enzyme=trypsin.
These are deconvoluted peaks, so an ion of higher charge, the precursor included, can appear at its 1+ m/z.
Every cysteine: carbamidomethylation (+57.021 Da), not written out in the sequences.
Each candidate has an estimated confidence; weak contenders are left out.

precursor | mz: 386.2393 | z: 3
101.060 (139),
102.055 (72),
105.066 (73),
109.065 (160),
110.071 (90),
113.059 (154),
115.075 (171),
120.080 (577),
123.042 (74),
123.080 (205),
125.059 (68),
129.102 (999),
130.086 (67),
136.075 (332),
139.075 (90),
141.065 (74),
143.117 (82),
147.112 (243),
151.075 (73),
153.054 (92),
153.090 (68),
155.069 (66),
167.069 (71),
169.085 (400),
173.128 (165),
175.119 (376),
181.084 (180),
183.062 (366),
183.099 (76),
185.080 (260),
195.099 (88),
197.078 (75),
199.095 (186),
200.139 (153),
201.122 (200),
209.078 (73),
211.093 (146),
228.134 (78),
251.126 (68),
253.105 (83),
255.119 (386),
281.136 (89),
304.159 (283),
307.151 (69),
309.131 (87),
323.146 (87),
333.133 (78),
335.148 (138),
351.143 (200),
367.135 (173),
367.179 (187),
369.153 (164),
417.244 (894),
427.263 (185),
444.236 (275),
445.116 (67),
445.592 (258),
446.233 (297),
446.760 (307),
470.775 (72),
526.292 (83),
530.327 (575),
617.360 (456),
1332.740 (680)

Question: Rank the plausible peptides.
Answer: AKVQLSLLER
Match probability: 99%
Next best: nothing close

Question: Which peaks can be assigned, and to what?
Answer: 102.055 is imm. E, 175.119 is y1, 200.139 is b2, 304.159 is y2, 417.244 is y3, 427.263 is b4, 470.775 is y8-NH3²⁺, 530.327 is y4, 617.360 is y5

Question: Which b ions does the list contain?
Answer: b2 and b4.

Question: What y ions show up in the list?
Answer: y1, y2, y3, y4 and y5.